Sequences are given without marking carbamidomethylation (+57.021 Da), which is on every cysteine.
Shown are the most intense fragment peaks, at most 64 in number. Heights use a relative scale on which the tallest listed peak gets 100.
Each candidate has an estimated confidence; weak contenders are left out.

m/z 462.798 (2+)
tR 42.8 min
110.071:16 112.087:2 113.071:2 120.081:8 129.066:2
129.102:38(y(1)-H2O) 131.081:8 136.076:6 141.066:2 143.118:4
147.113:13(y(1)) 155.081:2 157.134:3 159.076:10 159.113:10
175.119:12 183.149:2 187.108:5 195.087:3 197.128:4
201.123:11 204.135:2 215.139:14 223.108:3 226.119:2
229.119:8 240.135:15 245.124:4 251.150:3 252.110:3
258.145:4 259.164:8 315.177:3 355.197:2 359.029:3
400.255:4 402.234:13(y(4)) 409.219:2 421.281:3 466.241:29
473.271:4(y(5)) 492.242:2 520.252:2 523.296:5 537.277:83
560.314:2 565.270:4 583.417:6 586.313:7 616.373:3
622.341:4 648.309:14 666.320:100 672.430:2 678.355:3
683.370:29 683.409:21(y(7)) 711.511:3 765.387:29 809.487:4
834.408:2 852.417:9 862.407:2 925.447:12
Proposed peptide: KIPLAPGTK, 0.90
Elemental formula: C43H77N11O11 | Monoisotopic mass: 923.5804 Da | Share of listed intensity explained: 14% | Bonds covered: 4 of 8 | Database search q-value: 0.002 | Measured neutral mass: 923.581 Da
Likely interfering peptide: ASVEAGFSR (2+, m/z 462.23): 159.076 [b(2)] | 175.119 [y(1)] | 258.145 [b(3)] | 409.219 [y(3)] | 466.241 [y(4)] | 537.277 [y(5)] | 666.320 [y(6)] | 765.387 [y(7)] | 852.417 [y(8)]

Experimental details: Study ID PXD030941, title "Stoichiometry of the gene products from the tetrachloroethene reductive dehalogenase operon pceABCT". enzyme=trypsin. These spectra were measured on Orbitrap Exploris 480.